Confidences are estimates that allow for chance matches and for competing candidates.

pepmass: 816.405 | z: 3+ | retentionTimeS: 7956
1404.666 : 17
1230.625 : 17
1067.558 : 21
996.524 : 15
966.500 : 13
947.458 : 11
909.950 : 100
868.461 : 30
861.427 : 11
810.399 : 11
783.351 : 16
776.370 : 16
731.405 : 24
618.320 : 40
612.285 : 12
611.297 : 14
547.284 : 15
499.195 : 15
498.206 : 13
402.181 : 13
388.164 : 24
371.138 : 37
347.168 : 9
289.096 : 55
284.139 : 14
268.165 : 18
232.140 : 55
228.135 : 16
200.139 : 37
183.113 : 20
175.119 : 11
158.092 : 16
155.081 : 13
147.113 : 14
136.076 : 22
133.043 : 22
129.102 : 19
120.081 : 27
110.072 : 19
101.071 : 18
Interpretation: QVC(+57.02)QLPGLFC(+71.04)YAQHIASIDGR
Match probability: 90%
Could also be: -
Monoisotopic mass: 2446.1886 Da
Share of listed intensity explained: 88%
Bonds covered: 17 of 20
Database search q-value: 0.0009
Protein: Mitochondrial carrier homolog 2 (Mtch2, Q791V5)
Position in protein: 47-67
Taxon: Mus musculus
Neutral mass: 2446.193 Da
Residues whose order the peaks leave open: Q1-V2, G7-L8, S17-I18
What each peak is: 101.071 -> a1; 110.072 -> imm H; 120.081 -> imm F; 133.043 -> imm C(cam); 136.076 -> imm Y; 155.081 -> internal PG; 158.092 -> y1-NH3; 175.119 -> y1; 200.139 -> a2; 228.135 -> b2; 232.140 -> y2; 268.165 -> internal LPG; 289.096 -> internal C(+57.02)Q; 347.168 -> y3; 371.138 -> b3-NH3; 388.164 -> b3; 402.181 -> internal C(+57.02)QL; 499.195 -> b4-NH3; 547.284 -> y5; 611.297 -> b5-H2O; 612.285 -> b5-NH3; 618.320 -> y6; 731.405 -> y7; 776.370 -> y13^2; 810.399 -> parent-H2O^3; 861.427 -> y15^2; 868.461 -> y8; 909.950 -> y16^2; 966.500 -> y17^2; 996.524 -> y9; 1067.558 -> y10; 1230.625 -> y11; 1404.666 -> y12

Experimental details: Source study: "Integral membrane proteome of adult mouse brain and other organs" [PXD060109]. The sample analysed here came from Mus musculus. Sample conditions: genotype: wild type; material: intestine; extract: integral membrane fraction (carbonate-extracted); time: adult. Proteolysis: trypsin.